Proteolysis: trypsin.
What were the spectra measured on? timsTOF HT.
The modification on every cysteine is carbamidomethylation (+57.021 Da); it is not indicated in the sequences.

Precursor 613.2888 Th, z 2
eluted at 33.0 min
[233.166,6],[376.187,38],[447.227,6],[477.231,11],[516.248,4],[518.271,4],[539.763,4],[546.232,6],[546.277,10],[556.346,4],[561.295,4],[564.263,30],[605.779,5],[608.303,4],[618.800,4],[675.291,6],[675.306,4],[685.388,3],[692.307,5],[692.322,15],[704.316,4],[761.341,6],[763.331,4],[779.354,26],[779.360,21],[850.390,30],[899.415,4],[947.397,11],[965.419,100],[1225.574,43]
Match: FLDASQSNTDK
Confidence: 99%
Mods: none
Formula: C51H80N14O21
Calculated monoisotopic mass: 1224.5622 Da
Share of listed intensity explained: 76%
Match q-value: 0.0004
Measured neutral mass: 1224.563 Da
Identified fragments: 233.166: a2+, 376.187: b3+, 447.227: b4+, 477.231: y4+, 516.248: b5-H2O+, 564.263: y5+, 675.291: y6-NH3+, 692.322: y6+, 761.341: y7-H2O+, 779.354: y7+, 850.390: y8+, 965.419: y9+, 1225.574: prec+